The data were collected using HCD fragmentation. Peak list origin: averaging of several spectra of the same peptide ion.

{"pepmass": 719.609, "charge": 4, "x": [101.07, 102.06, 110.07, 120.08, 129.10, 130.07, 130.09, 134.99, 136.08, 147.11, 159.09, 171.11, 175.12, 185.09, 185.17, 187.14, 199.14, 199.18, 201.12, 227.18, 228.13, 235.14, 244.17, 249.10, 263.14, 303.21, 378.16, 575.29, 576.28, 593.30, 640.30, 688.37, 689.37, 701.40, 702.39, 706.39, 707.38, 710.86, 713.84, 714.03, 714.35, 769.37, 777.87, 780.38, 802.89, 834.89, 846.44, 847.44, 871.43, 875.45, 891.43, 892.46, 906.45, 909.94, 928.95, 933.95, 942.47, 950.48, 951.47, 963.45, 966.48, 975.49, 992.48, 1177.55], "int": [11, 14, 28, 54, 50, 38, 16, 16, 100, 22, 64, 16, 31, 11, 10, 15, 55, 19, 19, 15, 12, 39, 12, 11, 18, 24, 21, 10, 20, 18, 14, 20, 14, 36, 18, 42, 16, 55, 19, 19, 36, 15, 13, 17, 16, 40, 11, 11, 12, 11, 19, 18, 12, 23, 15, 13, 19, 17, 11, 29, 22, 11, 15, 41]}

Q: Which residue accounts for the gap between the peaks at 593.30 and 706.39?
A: gap=113.09; residue=leucine or isoleucine (L/I); residue mass=113.08

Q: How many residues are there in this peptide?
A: Residue count: 24.

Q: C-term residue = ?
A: Residue: arginine (R).

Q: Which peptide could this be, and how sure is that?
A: QHVEVLWTTLNQFNNTGLSM[+15.9949]QDKR
Probability correct: 99%

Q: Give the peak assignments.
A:
101.07	a1
102.06	E immonium
110.07	H immonium
120.08	F immonium
159.09	W immonium
171.11	int(GL)
175.12	y1
201.12	int(LS)
228.13	int(LN)
249.10	b2-NH3
303.21	y2
575.29	b5-H2O
576.28	b5-NH3
593.30	b5
640.30	y11++
688.37	b6-H2O
689.37	b6-NH3
706.39	b6
707.38	b6 isotope
713.84	y12++
769.37	y13-NH3++
777.87	y13++
780.38	y6
802.89	y14-CH4SO++
834.89	y14++
847.44	b14-NH3++
875.45	b7-NH3
891.43	y15++
892.46	b7
950.48	y8
951.47	y8 isotope
975.49	b8-H2O
992.48	y17++

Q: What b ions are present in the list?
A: b5, b6 and b7.

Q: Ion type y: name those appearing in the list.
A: y1, y2, y6, y8, y11, y12, y13, y14, y15 and y17.

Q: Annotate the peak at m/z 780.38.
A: The peak at m/z 780.38 is y6: the last 6 residues (SMQDKR), charge 1+.